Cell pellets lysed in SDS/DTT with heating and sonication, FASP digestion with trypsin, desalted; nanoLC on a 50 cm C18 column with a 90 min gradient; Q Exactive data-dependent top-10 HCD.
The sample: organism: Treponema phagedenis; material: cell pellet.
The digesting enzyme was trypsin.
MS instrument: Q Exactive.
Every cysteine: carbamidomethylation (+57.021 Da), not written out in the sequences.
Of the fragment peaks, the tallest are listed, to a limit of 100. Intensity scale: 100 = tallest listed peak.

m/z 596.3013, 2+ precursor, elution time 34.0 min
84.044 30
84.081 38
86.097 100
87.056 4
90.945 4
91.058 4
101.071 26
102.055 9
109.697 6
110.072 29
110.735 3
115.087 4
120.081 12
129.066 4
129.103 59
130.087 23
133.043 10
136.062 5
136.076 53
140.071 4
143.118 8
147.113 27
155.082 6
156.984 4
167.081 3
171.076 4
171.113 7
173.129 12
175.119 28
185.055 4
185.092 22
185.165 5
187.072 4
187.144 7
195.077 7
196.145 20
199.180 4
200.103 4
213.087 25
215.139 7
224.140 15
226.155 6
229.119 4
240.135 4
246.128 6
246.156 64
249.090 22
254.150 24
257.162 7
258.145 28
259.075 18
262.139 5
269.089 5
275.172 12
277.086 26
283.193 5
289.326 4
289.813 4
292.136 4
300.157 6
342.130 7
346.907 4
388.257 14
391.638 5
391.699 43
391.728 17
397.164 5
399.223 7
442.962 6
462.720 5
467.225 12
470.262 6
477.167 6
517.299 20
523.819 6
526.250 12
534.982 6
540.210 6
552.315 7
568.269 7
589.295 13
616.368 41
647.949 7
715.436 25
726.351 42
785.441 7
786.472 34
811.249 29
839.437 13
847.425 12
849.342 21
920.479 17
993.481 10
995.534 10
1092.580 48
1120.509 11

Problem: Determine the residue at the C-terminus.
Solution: Lysine, K.

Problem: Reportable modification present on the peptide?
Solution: Yes: oxidation on M1.

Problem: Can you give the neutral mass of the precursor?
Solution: The neutral mass is 1190.588 Da, from (m/z − 1.00728) × 2.

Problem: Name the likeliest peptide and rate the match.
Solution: M(+15.99)EEAVVELQK (confidence 99%)

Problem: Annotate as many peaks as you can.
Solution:
y1+: 147.113
y2+: 275.172
y3+: 388.257
y4+: 517.299
y5+: 616.368
y6+: 715.436
y7+: 786.472
b2+: 277.086
b4+: 477.167
y1-H2O+: 129.103
y1-NH3+: 130.087
y2-H2O+: 257.162
y2-NH3+: 258.145
b2-CH4SO+: 213.087
b2-H2O+: 259.075
b3-CH4SO+: 342.130
a2+: 249.090
int. EAV: 300.157
int. EAVV: 399.223
int. VELQ: 470.262
imm(E-H2O): 84.044
imm(K-NH3): 84.081
imm(L/I): 86.097
imm(Q): 101.071
imm(E): 102.055

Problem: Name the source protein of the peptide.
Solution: Peptidase, S41 family (TPHV1_300007, A0A0B7H0A6, Treponema phagedenis), residues 224 to 233; number of other genes with the same peptide: 1.

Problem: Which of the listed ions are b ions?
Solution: b2 and b4.

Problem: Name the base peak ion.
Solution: The ion observed at m/z 86.097 is imm(L/I). It represents the immonium ion of leucine or isoleucine.

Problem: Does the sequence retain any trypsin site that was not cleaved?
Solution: The peptide contains none.